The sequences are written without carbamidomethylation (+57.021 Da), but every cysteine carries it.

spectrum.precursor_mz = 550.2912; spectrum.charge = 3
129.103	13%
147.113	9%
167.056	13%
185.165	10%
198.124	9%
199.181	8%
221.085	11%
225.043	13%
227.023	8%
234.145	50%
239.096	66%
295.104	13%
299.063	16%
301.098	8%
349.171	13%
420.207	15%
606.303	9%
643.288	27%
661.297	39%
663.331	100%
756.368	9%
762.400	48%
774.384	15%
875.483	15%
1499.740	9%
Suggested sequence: CSAASLAILVGSVADSK
Assignment confidence: 99%
Other candidates: none
Mods: only the fixed ones
Formula: C69H121N19O25S
Intensity explained: 68%
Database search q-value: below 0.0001
Stretches of unproven order: C1-A7, S12-V13
Marked peaks: y_1 = 147.11, y_2 = 234.15, y_3 = 349.17, y_4 = 420.21, y_6 = 606.30, y_7 = 663.33, y_8 = 762.40, y_9 = 875.48, b_7 = 661.30, b_8 = 774.38, y_1-18 = 129.10, b_3-18 = 301.10, b_7-18 = 643.29, b_8-18 = 756.37

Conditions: The sample was obtained from Microbacterium sp. Sample conditions: strain: HG3. Peptides were produced with trypsin as the protease. For these measurements the instrument was Q Exactive HF.